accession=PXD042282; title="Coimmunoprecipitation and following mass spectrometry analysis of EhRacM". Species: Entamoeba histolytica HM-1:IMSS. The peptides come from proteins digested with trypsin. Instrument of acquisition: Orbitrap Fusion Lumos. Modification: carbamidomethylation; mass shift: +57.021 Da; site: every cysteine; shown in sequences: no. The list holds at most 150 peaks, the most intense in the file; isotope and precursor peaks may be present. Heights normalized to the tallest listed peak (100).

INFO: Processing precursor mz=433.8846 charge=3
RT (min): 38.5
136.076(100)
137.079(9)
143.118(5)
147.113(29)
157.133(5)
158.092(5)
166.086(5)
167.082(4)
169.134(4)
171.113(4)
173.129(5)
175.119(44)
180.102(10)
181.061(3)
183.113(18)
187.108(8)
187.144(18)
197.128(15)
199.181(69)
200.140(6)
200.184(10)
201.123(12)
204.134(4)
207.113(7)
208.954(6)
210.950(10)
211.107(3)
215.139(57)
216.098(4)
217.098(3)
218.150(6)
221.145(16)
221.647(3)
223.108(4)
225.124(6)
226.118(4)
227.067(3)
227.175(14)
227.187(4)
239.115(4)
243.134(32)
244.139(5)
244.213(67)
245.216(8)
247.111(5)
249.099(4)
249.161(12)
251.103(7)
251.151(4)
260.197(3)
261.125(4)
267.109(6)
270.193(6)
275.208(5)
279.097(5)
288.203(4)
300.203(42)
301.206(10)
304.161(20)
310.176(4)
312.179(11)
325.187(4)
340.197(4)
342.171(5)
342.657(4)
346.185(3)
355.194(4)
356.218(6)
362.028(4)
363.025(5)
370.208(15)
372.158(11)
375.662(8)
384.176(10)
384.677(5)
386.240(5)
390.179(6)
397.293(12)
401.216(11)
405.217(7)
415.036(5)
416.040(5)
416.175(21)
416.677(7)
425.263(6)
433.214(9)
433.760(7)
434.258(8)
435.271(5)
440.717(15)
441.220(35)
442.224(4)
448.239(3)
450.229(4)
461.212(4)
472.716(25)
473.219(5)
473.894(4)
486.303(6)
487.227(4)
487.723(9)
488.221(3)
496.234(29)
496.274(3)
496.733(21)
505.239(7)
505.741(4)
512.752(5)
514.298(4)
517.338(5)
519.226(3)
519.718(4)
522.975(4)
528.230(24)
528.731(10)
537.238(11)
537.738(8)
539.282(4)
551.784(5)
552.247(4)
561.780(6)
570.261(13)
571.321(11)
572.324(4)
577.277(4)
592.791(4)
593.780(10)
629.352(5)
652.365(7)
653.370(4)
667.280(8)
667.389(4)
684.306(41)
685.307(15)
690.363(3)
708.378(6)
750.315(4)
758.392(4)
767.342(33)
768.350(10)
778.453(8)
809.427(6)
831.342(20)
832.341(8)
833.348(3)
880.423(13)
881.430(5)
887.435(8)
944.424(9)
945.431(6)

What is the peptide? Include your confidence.
1. LLELM(ox)NEHER, 99%

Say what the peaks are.
a(2) = 199.181, y(1) = 175.119, y(5) = 684.306, y(3) = 441.220, y(6)-CH4SO = 767.342, y(7)++ = 472.716, y(8)-H2O++ = 528.230, y(6)++ = 416.175, y(2) = 304.161, y(6) = 831.342, y(7)-CH4SO++ = 440.717, y(5) 13C = 685.307, b(2) = 227.175, y(7)-CH4SO = 880.423, y(4) = 570.261, y(8)++ = 537.238, y(8)-H2O++ 13C = 528.731, y(6)-CH4SO++ = 384.176, a(2) 13C = 200.184, y(6)-CH4SO 13C = 768.350, y(9)++ = 593.780, y(7) = 944.424, y(5)-NH3 = 667.280, y(6) 13C = 832.341, y(8)++ 13C = 537.738, y(8)-CH4SO++ = 505.239, y(6)++ 13C = 416.677, b(3) = 356.218, y(7) 13C = 945.431, y(9)-CH4SO++ = 561.780, y(1)-NH3 = 158.092, y(6)-CH4SO++ 13C = 384.677, y(7)-CH4SO 13C = 881.430, y(7)++ 13C = 473.219, y(4)-H2O = 552.247, y(3) 13C = 442.224, y(5)++ = 342.657, y(8)-CH4SO++ 13C = 505.741, y(6) 13C2 = 833.348

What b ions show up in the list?
b2 and b3.

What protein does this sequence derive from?
Phosphatidylinositol-glycan biosynthesis class O protein, putative (EHI_035390, C4LXX0), residues 416 to 425; number of other genes with the same peptide: 1.

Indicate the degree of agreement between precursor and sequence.
That is an error of +2.4 ppm, since the calculated m/z is 433.8836.